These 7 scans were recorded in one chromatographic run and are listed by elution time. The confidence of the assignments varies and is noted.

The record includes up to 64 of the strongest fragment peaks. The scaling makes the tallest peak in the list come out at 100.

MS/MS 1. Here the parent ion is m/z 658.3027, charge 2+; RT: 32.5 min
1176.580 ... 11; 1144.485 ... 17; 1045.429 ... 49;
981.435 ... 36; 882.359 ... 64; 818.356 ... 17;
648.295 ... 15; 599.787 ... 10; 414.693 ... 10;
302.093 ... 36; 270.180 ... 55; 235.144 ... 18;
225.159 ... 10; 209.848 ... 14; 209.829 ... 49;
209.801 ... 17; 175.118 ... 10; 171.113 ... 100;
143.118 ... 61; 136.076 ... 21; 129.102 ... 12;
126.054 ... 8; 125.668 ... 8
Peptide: unassigned
Precursor neutral mass: 1314.591 Da

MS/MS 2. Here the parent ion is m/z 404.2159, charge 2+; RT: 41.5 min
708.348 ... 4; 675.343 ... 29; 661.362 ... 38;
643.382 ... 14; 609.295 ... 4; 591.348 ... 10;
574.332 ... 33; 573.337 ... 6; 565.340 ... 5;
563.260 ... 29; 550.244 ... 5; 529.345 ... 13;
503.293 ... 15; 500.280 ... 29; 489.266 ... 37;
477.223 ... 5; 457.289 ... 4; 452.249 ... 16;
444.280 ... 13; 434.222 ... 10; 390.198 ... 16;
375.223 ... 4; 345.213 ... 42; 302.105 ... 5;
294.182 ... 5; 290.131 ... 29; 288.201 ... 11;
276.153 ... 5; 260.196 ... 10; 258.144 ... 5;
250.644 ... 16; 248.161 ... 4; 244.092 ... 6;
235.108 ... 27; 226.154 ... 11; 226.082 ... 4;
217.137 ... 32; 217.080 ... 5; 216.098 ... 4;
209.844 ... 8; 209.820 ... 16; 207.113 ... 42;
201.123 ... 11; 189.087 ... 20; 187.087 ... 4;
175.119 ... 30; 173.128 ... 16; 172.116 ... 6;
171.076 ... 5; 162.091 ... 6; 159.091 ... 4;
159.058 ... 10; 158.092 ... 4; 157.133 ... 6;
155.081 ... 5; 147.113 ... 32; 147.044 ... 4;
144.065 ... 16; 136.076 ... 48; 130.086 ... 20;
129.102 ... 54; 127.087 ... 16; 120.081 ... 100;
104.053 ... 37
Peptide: DTFVPTK
Probability correct: 80%
Also possible: none of these [20%]
Precursor neutral mass: 806.417 Da
Explained peaks: 120.081 F immonium, 129.102 y1-H2O, 130.086 y1-NH3, 147.113 y1, 189.087 a2, 217.080 b2, 248.161 y2, 345.213 y3, 444.280 y4, 573.337 y5-H2O, 591.348 y5

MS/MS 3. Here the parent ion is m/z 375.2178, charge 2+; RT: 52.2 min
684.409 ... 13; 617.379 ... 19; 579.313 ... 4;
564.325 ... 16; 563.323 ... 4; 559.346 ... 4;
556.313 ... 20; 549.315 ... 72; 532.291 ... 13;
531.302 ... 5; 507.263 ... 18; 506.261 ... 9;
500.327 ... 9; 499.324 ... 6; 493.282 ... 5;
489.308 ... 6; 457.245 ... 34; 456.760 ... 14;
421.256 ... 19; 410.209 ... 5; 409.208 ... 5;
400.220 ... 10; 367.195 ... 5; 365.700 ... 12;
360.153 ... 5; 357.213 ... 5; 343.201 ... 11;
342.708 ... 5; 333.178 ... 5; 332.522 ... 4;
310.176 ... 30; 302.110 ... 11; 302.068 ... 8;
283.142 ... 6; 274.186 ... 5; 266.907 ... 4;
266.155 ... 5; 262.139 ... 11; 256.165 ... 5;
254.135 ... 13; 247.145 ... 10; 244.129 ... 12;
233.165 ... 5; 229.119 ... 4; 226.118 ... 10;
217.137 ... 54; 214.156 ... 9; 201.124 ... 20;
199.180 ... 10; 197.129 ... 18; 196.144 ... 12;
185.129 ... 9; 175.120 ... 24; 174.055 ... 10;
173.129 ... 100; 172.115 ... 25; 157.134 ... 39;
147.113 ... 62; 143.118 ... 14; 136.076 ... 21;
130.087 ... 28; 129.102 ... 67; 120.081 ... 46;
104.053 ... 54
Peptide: unknown
Precursor neutral mass: 748.421 Da

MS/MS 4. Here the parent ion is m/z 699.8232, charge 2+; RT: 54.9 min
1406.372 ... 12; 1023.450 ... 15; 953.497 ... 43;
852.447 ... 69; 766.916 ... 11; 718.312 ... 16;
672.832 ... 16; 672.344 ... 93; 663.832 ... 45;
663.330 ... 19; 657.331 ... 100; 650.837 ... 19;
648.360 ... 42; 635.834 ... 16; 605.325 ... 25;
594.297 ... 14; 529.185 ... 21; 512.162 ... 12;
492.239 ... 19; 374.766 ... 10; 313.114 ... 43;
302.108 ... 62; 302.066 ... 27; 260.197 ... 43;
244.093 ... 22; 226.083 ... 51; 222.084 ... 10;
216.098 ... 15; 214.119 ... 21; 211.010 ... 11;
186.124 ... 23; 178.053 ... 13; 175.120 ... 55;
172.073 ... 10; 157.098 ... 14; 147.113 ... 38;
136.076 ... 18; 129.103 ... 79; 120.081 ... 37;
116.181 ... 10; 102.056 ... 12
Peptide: ENSDTGFTTADIK
Probability correct: 95%
Also possible: none close
Elemental formula: C58H91N15O25 | Calculated monoisotopic mass: 1397.6311 Da | Source protein: ABC transporter permease (BSQ49_02230, A0A3S6QMP6) | Precursor neutral mass: 1397.632 Da
Explained peaks: 102.056 a1, 120.081 F immonium, 129.103 y1-H2O, 147.113 y1, 216.098 a2, 226.083 b2-H2O, 244.093 b2, 260.197 y2, 313.114 b3-H2O, 529.185 b5-H2O, 648.360 y6, 852.447 y8, 953.497 y9

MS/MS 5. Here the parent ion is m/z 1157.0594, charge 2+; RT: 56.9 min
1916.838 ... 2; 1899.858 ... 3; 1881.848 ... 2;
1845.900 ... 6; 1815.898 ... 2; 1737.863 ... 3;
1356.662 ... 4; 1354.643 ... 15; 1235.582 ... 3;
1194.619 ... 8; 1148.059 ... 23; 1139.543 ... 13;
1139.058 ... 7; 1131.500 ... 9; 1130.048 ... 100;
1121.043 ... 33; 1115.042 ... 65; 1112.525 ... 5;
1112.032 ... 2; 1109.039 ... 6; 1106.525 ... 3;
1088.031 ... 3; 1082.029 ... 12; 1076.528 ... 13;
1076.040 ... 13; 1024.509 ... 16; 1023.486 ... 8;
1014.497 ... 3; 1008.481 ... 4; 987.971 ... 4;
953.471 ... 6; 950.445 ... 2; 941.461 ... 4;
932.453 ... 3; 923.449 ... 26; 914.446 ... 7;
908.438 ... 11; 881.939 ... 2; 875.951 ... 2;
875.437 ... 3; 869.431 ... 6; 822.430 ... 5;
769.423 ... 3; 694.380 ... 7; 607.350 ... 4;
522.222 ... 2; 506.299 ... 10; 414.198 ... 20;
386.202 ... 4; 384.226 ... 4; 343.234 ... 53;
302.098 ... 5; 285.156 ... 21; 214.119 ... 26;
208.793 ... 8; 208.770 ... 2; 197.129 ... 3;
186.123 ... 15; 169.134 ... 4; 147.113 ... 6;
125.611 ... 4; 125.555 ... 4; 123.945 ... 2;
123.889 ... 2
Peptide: no reliable match
Precursor neutral mass: 2312.104 Da

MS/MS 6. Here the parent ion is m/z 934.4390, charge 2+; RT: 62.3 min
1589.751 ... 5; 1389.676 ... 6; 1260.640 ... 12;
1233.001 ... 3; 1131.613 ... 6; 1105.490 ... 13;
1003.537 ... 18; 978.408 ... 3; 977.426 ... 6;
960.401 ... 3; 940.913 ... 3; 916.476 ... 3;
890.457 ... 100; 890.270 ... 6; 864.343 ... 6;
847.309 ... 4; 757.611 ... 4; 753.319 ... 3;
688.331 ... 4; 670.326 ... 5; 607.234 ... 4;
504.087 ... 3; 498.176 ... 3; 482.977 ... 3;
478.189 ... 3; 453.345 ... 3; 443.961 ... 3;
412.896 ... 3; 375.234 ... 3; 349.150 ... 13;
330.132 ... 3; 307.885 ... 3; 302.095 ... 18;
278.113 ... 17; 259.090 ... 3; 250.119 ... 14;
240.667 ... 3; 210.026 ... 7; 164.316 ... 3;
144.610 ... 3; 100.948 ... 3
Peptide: unknown
Precursor neutral mass: 1866.863 Da

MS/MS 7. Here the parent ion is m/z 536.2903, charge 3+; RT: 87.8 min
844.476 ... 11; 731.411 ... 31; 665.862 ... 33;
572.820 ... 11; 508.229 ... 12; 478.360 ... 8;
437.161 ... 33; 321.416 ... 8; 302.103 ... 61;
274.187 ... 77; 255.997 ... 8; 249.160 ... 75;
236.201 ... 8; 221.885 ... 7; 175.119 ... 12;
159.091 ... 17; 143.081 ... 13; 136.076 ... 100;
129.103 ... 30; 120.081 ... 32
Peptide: YLWGDKLTQLDVR
Probability correct: 95%
Also possible: none close
Elemental formula: C74H115N19O21 | Calculated monoisotopic mass: 1605.8515 Da | Source protein: Glutathione S-transferase (BSQ50_11765, A0A3S6QYZ9) | Precursor neutral mass: 1605.849 Da
Explained peaks: 136.076 Y immonium, 159.091 W immonium, 175.119 y1, 249.160 a2, 274.187 y2, 572.820 y10^2+, 665.862 y11^2+, 731.411 y6, 844.476 y7

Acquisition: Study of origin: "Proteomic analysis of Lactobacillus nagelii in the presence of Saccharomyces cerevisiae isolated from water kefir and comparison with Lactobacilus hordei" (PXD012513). Experimental condition: organism: Liquorilactobacillus hordei; strain: TMW 1.1822; material: whole culture cells; treatment: none (single culture); time: 10 hour; medium: water kefir medium. Proteins were cut into peptides with trypsin. Precursors were fragmented using HCD; instrument: Q Exactive HF.